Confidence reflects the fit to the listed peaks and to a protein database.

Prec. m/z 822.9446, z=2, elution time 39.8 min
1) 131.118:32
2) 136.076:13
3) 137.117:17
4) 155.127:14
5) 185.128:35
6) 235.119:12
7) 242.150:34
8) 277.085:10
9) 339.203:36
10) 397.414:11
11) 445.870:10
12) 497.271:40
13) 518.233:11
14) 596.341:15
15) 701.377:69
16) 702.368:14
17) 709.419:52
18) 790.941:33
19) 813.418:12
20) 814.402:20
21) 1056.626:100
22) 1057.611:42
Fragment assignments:
| m/z | ion |
|---|---|
| 185.13 | y1 +R[Label:13C(6)15N(4)] |
| 339.20 | y3 +PG |
| 497.27 | y5 +GT |
| 596.34 | y6 +V |
| 709.42 | y7 +I |
| 1056.63 | y10 +PHI |
| 242.15 | b2 +LQ |
| 518.23 | b4 +M[Oxidation]E |
| 702.37 | b13++ |
| 790.94 | prec-CH4SO++ |
| 235.12 | internal-PH |
| 277.09 | internal-M[Oxidation]E |
ID: LQM[Oxidation]EAPHIIVGTPGR[Label:13C(6)15N(4)], 0.99
Mass error: +3.3 ppm; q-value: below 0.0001; Stretches of unproven order: L1-Q2, M3-E4, P6-I8, G11-T12

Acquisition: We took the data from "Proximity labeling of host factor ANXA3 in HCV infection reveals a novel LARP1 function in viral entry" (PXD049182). Sample conditions: organism: Homo sapiens; hepatitis C virus; strain: Huh7.5; material: cell lysate streptavidin pull-down; extract: biotinylated proteins, streptavidin enrichment, in-gel trypsin digest. Proteins were subjected to digestion with trypsin. Fragment spectra were generated by HCD and measured on Q Exactive.